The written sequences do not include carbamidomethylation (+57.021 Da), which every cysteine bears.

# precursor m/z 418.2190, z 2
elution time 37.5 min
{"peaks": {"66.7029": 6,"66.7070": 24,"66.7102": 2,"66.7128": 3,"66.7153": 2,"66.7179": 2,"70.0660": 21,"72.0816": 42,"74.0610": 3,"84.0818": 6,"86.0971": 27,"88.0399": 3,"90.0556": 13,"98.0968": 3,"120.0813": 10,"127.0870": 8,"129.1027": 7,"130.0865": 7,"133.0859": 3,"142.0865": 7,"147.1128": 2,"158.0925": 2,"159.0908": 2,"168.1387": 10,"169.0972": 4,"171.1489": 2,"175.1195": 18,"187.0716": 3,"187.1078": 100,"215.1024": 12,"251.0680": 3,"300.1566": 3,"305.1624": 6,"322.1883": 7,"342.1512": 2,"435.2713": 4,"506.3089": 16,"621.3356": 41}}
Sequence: DVDALFR - confident
Precursor mass error: -0.1 ppm
Bond coverage: 5 of 6
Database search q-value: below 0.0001
From protein: Heat shock protein, HSP20 family (MXAN_1092, Q1DDC1)
Position in protein: 19-25
Order not shown by the fragments: D1-V2
Identified fragments:
175.1195 → y1
322.1883 → y2
435.2713 → y3
506.3089 → y4
621.3356 → y5
215.1024 → b2
158.0925 → y1-NH3
305.1624 → y2-NH3
88.0399 → a1
187.1078 → a2
187.0716 → int(DA)
300.1566 → int(DAL)
72.0816 → imm(V)
86.0971 → imm(L/I)
120.0813 → imm(F)

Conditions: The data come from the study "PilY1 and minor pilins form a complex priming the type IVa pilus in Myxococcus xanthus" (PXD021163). The sample was prepared from Myxococcus xanthus DK 1622. Experimental condition: strain: DK1622 derivative. Enzyme used for proteolysis: trypsin. The spectra were recorded on Q Exactive.